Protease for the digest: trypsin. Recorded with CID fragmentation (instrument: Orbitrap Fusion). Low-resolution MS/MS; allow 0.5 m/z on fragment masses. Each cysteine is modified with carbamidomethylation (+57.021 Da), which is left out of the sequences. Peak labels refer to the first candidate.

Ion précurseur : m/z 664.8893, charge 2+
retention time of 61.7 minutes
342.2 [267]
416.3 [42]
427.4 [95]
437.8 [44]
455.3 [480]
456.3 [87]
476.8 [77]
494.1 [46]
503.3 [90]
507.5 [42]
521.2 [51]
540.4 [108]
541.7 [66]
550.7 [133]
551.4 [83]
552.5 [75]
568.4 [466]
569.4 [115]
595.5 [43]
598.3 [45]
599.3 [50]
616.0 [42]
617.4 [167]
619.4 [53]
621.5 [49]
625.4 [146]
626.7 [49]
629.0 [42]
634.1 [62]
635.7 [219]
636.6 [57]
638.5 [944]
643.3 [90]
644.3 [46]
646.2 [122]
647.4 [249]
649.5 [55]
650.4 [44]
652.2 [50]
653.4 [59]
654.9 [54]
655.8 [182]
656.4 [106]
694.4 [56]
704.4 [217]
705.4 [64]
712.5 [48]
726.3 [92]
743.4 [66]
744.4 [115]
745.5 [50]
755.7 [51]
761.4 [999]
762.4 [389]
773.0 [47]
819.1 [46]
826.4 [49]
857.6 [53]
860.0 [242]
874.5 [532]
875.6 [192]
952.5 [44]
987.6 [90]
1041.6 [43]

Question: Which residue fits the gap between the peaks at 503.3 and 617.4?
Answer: Between the peaks lies a gap of 114.1, matching asparagine (N), for which the residue mass is 114.0.

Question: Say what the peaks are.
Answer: {"b(3)": 342.2, "y(3)": 416.3, "a(4)": 427.4, "y(8)^2+": 437.8, "b(4)": 455.3, "b(4) isotope": 456.3, "y(4)": 503.3, "a(5)": 540.4, "b(5)": 568.4, "b(5) isotope": 569.4, "y(5)": 617.4, "b(6)": 625.4, "p-H2O^2+": 655.8, "b(7)-H2O": 694.4, "y(6)": 704.4, "y(6) isotope": 705.4, "b(7)": 712.5, "y(7)-H2O": 743.4, "y(7)-NH3": 744.4, "y(7)-NH3 isotope": 745.5, "y(7)": 761.4, "y(7) isotope": 762.4, "b(8)": 826.4, "y(8)-NH3": 857.6, "y(8)": 874.5, "y(8) isotope": 875.6, "y(9)": 987.6, "b(10)": 1041.6}

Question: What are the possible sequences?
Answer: IDLLLGSNSQLR
Probability: 99%

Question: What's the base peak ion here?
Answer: m/z 761.4 represents y(7), namely the last 7 residues (GSNSQLR), charge 1+.

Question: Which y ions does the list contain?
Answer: y3, y4, y5, y6, y7, y8 and y9.

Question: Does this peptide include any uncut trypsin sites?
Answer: There are none.